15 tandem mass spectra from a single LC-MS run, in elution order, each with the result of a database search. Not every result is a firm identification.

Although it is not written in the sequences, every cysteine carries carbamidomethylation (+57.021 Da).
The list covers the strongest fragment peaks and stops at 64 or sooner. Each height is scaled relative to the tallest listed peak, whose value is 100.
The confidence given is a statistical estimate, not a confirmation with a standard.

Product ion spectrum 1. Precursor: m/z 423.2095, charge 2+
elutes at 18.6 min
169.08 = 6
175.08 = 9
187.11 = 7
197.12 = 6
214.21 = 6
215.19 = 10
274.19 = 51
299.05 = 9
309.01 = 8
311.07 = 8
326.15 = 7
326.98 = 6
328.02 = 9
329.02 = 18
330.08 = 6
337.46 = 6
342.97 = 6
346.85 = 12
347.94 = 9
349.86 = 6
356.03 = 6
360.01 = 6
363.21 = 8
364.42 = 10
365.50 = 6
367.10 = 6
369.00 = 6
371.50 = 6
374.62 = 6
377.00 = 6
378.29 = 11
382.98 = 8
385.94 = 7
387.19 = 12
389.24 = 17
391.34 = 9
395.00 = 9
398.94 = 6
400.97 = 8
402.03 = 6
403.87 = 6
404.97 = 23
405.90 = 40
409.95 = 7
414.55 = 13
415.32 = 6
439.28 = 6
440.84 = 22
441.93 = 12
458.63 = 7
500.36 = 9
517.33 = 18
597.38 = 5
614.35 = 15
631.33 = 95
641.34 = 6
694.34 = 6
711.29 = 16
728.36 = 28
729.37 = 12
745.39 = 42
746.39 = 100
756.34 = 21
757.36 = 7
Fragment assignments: 175.08 (y1), 197.12 (b2-NH3), 214.21 (b2), 311.07 (b3-H2O), 329.02 (b3), 387.19 (y3-NH3), 517.33 (y4), 614.35 (y5-H2O), 728.36 (y6-H2O), 729.37 (y6-H2O 13C), 746.39 (y6)
What it could be:
1) VNDLNDR	favoured

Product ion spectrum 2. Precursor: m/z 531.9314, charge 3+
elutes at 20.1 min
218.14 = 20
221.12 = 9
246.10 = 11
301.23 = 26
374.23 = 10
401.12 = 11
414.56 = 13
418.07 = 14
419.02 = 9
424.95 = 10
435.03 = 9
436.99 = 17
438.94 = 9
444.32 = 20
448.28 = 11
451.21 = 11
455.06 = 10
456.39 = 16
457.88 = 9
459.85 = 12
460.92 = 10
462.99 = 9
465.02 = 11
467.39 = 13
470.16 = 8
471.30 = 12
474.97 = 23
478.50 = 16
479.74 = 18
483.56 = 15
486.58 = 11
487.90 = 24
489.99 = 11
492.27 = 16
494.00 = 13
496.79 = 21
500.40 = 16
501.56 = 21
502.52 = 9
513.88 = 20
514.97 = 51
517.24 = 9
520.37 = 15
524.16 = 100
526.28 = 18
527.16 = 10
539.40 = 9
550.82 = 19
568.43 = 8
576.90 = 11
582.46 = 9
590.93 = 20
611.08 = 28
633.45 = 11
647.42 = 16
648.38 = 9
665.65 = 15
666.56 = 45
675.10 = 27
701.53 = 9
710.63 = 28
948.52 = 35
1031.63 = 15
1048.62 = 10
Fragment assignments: no ion series assigned
What it could be: none found

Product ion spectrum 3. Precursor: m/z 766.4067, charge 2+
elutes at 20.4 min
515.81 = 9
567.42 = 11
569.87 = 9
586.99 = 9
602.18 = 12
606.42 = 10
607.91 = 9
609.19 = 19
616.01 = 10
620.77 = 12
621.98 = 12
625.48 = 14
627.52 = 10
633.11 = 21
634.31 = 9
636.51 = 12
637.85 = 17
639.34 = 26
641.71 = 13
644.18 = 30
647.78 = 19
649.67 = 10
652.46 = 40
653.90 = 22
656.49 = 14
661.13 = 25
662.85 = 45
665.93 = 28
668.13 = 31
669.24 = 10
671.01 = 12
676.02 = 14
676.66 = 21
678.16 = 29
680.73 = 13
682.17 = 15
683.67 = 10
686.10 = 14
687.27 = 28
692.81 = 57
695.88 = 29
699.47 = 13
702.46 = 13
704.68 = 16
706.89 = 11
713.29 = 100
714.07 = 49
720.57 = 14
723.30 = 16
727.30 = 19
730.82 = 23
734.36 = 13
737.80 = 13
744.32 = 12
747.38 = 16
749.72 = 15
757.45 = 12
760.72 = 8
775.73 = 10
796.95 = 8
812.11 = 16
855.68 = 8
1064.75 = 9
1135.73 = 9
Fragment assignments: no ion series assigned
What it could be: no reliable match

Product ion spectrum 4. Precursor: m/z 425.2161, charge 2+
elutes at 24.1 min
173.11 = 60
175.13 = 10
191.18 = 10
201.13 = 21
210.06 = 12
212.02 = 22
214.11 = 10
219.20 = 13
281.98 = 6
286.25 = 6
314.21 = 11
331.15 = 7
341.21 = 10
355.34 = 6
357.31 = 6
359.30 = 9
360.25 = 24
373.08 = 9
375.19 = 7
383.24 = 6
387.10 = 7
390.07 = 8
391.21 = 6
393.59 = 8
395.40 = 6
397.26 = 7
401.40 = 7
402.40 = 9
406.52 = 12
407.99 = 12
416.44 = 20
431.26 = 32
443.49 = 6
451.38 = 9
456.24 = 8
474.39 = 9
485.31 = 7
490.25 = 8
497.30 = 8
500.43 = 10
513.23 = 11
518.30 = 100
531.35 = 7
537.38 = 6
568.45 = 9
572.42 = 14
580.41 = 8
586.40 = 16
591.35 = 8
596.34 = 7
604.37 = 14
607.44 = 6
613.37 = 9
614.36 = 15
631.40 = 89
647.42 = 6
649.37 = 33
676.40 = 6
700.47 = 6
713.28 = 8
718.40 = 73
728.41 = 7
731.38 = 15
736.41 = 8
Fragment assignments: 175.13 (y1), 191.18 (a2), 201.13 (b2-H2O), 214.11 (y2-H2O), 219.20 (b2), 286.25 (y3-NH3), 314.21 (b3-H2O), 360.25 (y4), 416.44 (prec-H2O^2), 431.26 (y5), 490.25 (b5), 518.30 (y6), 613.37 (y7-H2O), 614.36 (y7-NH3), 631.40 (y7), 700.47 (y8-H2O), 718.40 (y8)
What it could be:
1) MSLSAGAGR	probable
Mods: none | Explained intensity: 48%

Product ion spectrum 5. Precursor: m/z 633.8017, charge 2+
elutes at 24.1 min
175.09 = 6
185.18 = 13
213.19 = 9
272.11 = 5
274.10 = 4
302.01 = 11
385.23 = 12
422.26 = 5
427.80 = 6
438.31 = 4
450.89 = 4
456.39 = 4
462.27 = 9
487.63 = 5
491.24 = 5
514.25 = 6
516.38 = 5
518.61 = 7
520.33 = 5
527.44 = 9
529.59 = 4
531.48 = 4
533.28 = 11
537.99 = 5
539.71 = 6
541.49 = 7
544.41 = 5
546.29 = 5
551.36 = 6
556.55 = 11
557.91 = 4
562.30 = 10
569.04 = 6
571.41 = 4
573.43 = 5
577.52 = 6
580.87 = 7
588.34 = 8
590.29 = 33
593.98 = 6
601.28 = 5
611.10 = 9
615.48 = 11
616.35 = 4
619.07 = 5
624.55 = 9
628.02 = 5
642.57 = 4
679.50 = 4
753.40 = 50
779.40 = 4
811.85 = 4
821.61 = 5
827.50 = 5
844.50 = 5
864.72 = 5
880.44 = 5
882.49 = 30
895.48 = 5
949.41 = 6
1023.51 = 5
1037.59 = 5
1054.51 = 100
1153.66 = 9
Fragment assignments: no ion series assigned
What it could be: unassigned

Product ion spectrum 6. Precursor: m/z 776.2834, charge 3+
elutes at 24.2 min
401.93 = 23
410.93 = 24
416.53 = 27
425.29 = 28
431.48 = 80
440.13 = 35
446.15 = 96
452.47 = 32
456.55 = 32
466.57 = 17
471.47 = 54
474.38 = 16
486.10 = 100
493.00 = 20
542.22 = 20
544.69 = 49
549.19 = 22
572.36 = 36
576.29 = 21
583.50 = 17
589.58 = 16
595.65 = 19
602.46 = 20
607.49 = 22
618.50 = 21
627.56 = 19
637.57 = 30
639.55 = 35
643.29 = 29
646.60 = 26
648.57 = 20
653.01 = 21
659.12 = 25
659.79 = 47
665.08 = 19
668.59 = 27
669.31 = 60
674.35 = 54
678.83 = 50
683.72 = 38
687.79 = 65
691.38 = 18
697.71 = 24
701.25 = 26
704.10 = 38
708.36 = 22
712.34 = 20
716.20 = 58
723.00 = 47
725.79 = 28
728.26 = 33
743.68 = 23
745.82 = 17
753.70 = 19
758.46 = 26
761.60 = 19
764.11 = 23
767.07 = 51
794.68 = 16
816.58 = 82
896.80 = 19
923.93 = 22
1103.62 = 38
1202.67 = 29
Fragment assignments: no ion series assigned
What it could be: unidentified

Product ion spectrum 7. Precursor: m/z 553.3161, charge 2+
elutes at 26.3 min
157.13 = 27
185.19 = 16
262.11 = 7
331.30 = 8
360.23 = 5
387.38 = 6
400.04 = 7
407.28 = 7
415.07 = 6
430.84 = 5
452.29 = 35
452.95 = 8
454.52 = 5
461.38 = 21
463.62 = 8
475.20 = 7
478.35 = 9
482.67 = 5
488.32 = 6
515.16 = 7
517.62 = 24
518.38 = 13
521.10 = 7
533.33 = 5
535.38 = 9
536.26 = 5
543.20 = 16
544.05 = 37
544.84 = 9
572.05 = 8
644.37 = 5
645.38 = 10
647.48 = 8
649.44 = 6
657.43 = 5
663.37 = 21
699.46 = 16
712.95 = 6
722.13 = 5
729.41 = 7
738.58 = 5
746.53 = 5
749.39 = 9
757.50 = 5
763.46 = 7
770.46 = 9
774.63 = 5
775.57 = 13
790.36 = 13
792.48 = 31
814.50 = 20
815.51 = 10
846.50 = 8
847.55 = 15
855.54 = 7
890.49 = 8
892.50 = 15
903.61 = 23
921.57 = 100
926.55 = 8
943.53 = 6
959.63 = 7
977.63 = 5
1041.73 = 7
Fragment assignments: 157.13 (a2), 185.19 (b2), 407.28 (y3), 452.29 (y8-H2O^2), 461.38 (y8^2 or y4-NH3), 478.35 (y4), 544.05 (prec-H2O^2), 663.37 (y6), 699.46 (b7), 775.57 (y7-NH3), 792.48 (y7), 846.50 (b8), 903.61 (y8-H2O), 921.57 (y8), 959.63 (b9)
What it could be:
1) AIEEGKAFLK	secure
Mods: none | Explained intensity: 48%

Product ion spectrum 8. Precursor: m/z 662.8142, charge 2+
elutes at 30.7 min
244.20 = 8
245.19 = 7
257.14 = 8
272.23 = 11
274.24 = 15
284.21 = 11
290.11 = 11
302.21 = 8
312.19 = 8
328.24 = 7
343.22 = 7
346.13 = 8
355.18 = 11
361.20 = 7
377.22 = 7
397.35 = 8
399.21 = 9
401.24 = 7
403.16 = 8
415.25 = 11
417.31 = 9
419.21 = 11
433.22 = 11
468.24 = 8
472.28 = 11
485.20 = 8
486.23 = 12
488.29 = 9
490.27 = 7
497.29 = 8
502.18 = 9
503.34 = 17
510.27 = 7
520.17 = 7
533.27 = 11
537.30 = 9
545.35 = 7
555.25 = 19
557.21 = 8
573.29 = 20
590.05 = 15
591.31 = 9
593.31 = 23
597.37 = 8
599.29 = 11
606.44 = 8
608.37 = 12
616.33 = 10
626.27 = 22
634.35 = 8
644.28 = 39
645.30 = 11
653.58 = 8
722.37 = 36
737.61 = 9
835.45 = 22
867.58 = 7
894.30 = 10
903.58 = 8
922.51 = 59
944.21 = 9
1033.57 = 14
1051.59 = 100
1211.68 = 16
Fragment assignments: 257.14 (b2-NH3), 272.23 (y2), 274.24 (b2), 401.24 (y3-H2O), 403.16 (b3), 419.21 (y3), 472.28 (b4-H2O), 488.29 (y4-H2O), 490.27 (b4), 593.31 (y5), 606.44 (y10^2), 722.37 (y6), 835.45 (y7), 922.51 (y8), 1033.57 (y9-H2O), 1051.59 (y9), 1211.68 (y10)
What it could be:
1) LCESLESSFPR	secure
Mods: only the fixed ones | Explained intensity: 43%

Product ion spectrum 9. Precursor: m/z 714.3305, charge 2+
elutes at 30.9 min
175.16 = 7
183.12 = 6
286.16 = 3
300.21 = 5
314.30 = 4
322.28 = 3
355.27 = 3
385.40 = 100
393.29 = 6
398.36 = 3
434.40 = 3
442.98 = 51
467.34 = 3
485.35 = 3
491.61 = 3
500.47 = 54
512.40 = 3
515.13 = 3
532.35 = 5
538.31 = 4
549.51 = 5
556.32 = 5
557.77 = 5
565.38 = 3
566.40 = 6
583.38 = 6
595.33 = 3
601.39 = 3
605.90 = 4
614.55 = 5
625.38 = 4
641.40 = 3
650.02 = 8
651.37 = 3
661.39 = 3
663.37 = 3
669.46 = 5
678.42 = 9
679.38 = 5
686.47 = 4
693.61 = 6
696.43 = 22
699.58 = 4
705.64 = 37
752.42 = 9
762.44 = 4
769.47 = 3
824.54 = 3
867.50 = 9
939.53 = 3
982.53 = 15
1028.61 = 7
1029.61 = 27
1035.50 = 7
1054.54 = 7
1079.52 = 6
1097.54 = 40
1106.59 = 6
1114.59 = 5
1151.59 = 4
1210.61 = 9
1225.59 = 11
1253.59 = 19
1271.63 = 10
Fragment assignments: 175.16 (y1), 183.12 (b2-H2O), 286.16 (a3), 314.30 (b3), 322.28 (y2), 385.40 (y6^2), 393.29 (y3), 442.98 (y7^2), 500.47 (y8^2), 532.35 (y4-NH3), 549.51 (y4), 557.77 (y9^2), 650.02 (y11^2), 705.64 (prec-H2O^2), 752.42 (y6-NH3), 769.47 (y6), 867.50 (y7-NH3), 982.53 (y8-NH3), 1035.50 (b9), 1097.54 (y9-NH3), 1106.59 (b10), 1114.59 (y9), 1210.61 (y10-NH3), 1225.59 (a11), 1253.59 (b11)
What it could be:
1) [Acetyl]-SALDDDGYRAFR	secure
Mods: acetylation on the N-terminus | Explained intensity: 67%

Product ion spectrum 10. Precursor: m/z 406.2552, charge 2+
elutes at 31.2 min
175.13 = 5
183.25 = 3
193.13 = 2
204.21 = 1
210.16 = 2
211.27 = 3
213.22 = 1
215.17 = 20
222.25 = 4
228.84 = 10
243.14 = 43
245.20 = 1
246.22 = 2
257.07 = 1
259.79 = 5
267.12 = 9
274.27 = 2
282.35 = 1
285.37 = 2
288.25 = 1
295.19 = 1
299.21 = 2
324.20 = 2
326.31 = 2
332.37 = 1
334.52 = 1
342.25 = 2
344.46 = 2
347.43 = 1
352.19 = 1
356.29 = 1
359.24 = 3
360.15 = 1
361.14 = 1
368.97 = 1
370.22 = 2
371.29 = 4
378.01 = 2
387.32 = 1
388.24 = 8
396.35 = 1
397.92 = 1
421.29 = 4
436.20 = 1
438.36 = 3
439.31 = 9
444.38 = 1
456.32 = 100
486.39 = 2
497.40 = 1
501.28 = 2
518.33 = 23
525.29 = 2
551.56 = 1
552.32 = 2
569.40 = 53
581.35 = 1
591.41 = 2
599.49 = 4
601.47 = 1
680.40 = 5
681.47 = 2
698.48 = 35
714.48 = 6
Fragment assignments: 175.13 (y1), 215.17 (a2), 228.84 (y4^2), 243.14 (b2), 359.24 (y3), 438.36 (y4-H2O), 439.31 (y4-NH3), 456.32 (y4), 552.32 (y5-NH3), 569.40 (y5), 680.40 (y6-H2O), 698.48 (y6)
What it could be:
1) IEIPIAR	probable
Mods: none | Explained intensity: 68%

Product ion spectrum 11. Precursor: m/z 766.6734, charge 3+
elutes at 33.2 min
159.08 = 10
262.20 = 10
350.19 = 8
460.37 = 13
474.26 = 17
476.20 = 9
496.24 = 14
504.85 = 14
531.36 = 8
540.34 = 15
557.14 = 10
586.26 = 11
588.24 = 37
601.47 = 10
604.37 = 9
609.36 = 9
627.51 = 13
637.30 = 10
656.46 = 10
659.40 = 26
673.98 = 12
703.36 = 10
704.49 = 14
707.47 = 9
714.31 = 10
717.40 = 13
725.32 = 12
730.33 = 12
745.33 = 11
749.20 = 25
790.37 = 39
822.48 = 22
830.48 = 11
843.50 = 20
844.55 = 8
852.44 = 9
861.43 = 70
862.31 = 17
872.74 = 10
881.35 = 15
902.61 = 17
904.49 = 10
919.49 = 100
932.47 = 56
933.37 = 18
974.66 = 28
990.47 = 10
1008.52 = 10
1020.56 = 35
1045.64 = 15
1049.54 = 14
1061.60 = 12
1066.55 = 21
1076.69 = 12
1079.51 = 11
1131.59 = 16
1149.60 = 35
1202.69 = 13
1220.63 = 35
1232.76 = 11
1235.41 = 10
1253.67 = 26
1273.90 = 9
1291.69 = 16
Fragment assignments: no ion series assigned
What it could be: not identified

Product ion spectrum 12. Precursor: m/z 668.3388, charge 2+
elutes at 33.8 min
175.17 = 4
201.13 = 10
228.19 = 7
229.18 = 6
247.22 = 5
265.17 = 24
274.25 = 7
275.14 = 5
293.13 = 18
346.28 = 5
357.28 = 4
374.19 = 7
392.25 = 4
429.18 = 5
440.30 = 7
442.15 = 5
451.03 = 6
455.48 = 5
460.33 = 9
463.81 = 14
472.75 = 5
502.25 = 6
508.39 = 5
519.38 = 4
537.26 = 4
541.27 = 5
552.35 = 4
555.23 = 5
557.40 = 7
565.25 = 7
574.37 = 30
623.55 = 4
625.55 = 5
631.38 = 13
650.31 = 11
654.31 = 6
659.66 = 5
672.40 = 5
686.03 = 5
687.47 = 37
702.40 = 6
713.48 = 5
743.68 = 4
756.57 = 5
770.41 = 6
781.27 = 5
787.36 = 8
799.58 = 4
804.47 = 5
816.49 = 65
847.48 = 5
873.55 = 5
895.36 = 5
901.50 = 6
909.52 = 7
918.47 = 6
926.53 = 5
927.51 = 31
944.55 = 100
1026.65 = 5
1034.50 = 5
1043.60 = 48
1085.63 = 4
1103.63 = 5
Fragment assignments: 175.17 (y1), 265.17 (a2), 274.25 (y2), 293.13 (b2), 374.19 (b3-H2O), 392.25 (b3), 460.33 (y3), 463.81 (y7-H2O^2), 502.25 (b4-H2O), 557.40 (y4-NH3), 574.37 (y4), 631.38 (b5-H2O), 687.47 (y5), 816.49 (y6), 926.53 (y7-H2O), 927.51 (y7-NH3), 944.55 (y7), 1026.65 (y8-NH3), 1034.50 (a8), 1043.60 (y8)
What it could be:
1) EYVQELNWVR	secure
Mods: none | Explained intensity: 65%

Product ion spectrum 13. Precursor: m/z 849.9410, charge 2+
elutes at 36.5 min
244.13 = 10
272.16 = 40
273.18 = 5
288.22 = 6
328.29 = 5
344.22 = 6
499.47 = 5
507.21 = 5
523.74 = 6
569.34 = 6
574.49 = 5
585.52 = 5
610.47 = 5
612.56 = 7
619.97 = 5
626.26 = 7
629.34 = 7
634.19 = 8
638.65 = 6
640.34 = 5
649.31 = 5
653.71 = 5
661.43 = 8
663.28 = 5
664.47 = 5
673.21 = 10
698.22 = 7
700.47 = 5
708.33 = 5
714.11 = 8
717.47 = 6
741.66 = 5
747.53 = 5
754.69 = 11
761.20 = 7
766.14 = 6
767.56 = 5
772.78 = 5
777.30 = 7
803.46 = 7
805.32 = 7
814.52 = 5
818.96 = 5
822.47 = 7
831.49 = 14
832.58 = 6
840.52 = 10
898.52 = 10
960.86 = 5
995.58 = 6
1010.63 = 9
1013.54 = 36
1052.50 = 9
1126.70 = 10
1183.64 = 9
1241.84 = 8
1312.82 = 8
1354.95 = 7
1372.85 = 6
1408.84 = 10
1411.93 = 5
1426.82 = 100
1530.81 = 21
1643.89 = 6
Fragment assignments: no ion series assigned
What it could be: no confident match

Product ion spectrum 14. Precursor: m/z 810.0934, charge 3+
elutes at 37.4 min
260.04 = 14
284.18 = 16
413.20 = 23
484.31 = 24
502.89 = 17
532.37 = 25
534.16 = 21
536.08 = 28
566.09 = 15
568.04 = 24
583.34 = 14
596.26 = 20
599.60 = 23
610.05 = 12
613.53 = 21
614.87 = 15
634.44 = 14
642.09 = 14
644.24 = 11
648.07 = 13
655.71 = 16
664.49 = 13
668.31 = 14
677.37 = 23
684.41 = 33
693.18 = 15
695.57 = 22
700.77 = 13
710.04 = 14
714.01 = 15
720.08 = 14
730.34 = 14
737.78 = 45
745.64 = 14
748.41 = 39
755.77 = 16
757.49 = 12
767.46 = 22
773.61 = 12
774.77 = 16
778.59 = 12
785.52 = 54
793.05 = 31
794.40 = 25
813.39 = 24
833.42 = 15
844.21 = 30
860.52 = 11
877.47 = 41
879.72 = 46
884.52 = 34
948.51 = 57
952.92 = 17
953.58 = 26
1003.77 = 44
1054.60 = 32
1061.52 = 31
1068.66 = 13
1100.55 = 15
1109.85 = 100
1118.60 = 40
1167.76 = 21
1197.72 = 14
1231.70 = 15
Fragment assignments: 284.18 (b3-H2O), 599.60 (b11^2), 677.37 (y5), 684.41 (b13^2), 710.04 (y19^3), 748.41 (y6), 757.49 (a8), 767.46 (b8-H2O or b15-H2O^2), 785.52 (b8), 877.47 (y7), 948.51 (y8), 1061.52 (y9), 1068.66 (b10), 1100.55 (y10-H2O), 1118.60 (y10), 1197.72 (b11), 1231.70 (y11)
What it could be:
1) TSIKNAGLPWELGLAEANQM[Oxidation]LR	secure
Mods: oxidation on M20 | Explained intensity: 31%

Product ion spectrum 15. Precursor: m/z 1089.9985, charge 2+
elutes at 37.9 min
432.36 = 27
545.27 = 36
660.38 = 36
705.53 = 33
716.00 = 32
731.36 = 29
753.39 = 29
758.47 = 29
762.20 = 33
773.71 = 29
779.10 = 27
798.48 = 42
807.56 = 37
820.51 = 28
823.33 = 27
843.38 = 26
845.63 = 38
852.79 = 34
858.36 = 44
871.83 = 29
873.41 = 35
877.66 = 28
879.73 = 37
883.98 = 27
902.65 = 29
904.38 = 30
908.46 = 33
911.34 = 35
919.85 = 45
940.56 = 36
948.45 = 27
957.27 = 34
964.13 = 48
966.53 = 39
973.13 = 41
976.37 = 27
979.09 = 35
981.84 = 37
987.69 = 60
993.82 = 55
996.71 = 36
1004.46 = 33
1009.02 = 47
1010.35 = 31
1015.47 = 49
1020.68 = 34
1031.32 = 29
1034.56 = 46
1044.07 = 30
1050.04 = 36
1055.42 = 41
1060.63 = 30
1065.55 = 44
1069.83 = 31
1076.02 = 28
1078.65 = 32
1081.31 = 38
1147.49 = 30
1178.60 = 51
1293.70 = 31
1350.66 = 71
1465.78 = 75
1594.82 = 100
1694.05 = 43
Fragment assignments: 432.36 (y4), 545.27 (y5), 660.38 (y6), 807.56 (y7), 1065.55 (y9), 1081.31 (prec-H2O^2), 1178.60 (y10), 1293.70 (y11), 1350.66 (y12), 1465.78 (y13), 1594.82 (y14), 1694.05 (y15)
What it could be:
1) GIADEVEDGDLEEFDLDVAK	secure
Mods: none | Explained intensity: 25%

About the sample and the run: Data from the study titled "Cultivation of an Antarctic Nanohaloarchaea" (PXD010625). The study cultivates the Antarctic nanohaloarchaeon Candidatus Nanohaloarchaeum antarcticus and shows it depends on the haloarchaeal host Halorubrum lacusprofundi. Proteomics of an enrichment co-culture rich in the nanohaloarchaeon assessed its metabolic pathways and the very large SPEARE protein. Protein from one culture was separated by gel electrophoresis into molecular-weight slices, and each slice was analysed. Conditions of this sample: run type: fraction series; organism: Candidatus Nanohaloarchaeum antarcticus with Halorubrum lacusprofundi (enrichment co-culture); material: cells (whole cell protein extract); extract: SDS-PAGE gel slice, in-gel trypsin digest; fraction: gel slice 175-315 kDa. The proteins had been digested by trypsin. Which instrument? Orbitrap Fusion Lumos. Fragment m/z values are accurate only to about 0.5.